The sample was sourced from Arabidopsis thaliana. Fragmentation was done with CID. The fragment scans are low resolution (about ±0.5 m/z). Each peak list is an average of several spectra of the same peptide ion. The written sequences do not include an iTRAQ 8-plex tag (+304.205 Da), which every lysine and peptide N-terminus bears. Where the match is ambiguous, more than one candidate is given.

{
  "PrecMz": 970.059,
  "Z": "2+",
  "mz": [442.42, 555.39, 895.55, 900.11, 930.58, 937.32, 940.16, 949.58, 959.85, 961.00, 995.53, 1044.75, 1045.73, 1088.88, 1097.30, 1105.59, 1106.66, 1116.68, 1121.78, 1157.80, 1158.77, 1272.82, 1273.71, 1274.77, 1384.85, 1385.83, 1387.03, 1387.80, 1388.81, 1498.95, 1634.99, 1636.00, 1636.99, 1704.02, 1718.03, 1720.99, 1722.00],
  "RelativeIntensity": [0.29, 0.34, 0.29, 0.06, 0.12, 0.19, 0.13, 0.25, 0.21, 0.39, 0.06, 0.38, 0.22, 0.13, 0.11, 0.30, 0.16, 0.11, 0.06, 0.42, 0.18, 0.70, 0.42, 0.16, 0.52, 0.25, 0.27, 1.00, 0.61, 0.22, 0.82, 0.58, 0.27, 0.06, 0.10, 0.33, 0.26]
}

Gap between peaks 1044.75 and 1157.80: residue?
Delta = 113.05; match: leucine or isoleucine (L/I) (residue mass 113.08).

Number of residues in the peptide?
Length: 11 residues.

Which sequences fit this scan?
HLYVQVIDDTK 0.98

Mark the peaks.
442.42 b1, 555.39 b2, 895.55 y5, 961.00 precursor-H2O++, 1044.75 b6, 1045.73 b6 isotope, 1105.59 y7-NH3, 1106.66 y7-NH3 isotope, 1157.80 b7, 1158.77 b7 isotope, 1272.82 b8, 1273.71 b8 isotope, 1384.85 y9, 1385.83 y9 isotope, 1387.80 b9, 1388.81 b9 isotope

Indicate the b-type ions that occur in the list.
b1, b2, b6, b7, b8 and b9.

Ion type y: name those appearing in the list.
y5 and y9.

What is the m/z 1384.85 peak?
The peak at m/z 1384.85 is the ion y9, which here means the last 9 residues (YVQVIDDTK), charge 1+.